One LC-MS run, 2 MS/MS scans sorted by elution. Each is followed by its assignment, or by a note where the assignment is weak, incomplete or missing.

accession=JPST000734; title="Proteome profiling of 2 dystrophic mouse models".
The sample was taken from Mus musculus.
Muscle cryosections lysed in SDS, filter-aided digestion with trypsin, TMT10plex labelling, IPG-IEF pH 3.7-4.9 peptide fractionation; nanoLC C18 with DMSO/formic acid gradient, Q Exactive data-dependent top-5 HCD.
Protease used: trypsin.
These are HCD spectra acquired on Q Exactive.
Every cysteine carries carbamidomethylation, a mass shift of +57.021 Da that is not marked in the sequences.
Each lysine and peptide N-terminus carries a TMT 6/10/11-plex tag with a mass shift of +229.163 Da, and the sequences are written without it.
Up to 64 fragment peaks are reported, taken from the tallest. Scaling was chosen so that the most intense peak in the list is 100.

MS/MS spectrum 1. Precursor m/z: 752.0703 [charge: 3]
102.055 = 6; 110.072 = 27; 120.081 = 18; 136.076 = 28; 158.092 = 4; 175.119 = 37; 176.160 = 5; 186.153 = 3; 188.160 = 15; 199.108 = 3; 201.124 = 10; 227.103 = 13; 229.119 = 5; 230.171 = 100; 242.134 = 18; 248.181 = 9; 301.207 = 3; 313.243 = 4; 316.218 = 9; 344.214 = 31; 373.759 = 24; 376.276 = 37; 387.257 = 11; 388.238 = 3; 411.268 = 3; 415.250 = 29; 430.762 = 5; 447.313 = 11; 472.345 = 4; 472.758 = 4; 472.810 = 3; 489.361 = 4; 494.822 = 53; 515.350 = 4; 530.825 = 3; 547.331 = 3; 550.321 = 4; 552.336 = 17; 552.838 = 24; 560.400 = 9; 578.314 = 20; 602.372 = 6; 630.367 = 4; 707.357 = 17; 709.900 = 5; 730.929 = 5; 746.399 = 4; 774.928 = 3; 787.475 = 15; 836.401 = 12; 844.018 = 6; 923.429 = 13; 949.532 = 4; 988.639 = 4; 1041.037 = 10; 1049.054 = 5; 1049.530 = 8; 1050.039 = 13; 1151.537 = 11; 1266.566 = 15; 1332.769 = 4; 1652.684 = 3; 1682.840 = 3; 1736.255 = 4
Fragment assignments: none made
Rank 1: unknown

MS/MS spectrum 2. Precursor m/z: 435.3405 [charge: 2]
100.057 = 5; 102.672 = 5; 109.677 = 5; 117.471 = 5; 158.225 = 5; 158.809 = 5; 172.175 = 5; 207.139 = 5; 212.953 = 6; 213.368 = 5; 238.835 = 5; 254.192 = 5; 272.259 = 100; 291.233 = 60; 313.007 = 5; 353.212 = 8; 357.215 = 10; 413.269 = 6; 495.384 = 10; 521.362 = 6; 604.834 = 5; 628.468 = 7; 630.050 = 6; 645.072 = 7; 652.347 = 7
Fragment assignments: none made
Rank 1: not identified